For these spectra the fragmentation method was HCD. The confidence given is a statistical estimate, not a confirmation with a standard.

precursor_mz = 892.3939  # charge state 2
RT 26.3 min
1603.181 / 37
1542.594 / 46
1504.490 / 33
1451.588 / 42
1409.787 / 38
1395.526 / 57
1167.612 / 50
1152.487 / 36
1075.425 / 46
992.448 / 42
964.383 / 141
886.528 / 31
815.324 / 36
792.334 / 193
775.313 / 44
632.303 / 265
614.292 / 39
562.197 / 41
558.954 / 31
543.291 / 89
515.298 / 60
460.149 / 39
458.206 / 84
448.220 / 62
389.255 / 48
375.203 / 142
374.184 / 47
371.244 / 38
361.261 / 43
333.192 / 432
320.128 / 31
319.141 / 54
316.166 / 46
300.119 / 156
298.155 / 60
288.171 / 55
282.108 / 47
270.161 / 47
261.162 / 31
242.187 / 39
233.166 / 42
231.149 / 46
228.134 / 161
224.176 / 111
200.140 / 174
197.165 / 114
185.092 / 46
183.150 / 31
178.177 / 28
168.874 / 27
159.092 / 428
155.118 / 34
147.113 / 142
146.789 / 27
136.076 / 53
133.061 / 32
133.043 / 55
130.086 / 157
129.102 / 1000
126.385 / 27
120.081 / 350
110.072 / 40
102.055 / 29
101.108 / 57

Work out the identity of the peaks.
- a1, 101.108
- imm E, 102.055
- imm F, 120.081
- y1-H2O, 129.102
- y1-NH3, 130.086
- imm C(cam), 133.043
- y1, 147.113
- imm W, 159.092
- internal-PS, 185.092
- b2-H2O, 224.176
- internal-LF-CO, 233.166
- b2, 242.187
- internal-LF, 261.162
- internal-PSD-H2O, 282.108
- internal-PSD, 300.119
- y2-NH3, 316.166
- internal-FGN, 319.141
- y2, 333.192
- a3, 361.261
- b3-H2O, 371.244
- b3, 389.255
- y3, 448.220
- internal-DC(cam)PS, 460.149
- b5-NH3, 543.291
- y5-H2O, 614.292
- y5, 632.303
- y6-NH3, 775.313
- y6, 792.334
- y8, 964.383
- b9, 992.448
- y9-H2O, 1075.425
- b10, 1152.487
- y12, 1395.526
- b13, 1451.588
- y13, 1542.594

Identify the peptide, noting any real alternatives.
1) KLFGNMEGDC(cam)PSDWK (99%)

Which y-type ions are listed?
y1, y2, y3, y5, y6, y8, y12 and y13.

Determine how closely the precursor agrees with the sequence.
m/z calculated: 892.3925. Resulting error: +1.5 ppm.

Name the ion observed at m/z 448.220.
The ion y3 gives the peak at m/z 448.220; it corresponds to the last 3 residues (DWK), charge 1+.